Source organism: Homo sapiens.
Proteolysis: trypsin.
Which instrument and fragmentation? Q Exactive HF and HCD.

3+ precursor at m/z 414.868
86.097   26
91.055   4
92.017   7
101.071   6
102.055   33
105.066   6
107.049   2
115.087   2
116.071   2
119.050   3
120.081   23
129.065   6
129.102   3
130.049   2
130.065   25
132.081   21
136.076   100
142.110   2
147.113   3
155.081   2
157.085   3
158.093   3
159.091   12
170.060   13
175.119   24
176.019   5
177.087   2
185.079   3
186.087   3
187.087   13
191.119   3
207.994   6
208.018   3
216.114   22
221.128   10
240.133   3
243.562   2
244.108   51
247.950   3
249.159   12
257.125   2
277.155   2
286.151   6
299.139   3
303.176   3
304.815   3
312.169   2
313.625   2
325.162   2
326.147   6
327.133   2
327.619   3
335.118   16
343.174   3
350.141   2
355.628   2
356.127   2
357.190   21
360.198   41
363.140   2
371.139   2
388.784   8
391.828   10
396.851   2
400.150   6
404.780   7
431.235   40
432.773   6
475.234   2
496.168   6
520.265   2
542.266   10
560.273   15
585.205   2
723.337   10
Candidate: GWLYYEAGQR 0.99
Chemical formula: C58H79N15O16
Monoisotopic mass: 1241.5829 Da
Explained intensity: 63%
Bond coverage: 8 of 9
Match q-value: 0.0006
Order not fixed by the main ion series: G1-W2
Ion assignments: 86.097: immonium L/I, 101.071: immonium Q, 102.055: immonium E, 129.065: internal AG, 136.076: immonium Y, 158.093: y1-NH3+, 159.091: immonium W, 175.119: y1+, 186.087: internal GQ, 216.114: a2+, 244.108: b2+, 249.159: internal LY-CO, 257.125: internal AGQ, 277.155: internal LY, 286.151: y2-NH3+, 299.139: internal YY-CO, 303.176: y2+, 327.133: internal YY, 343.174: y3-NH3+, 357.190: b3+, 360.198: y3+, 431.235: y4+, 542.266: y5-H2O+, 560.273: y5+, 723.337: y6+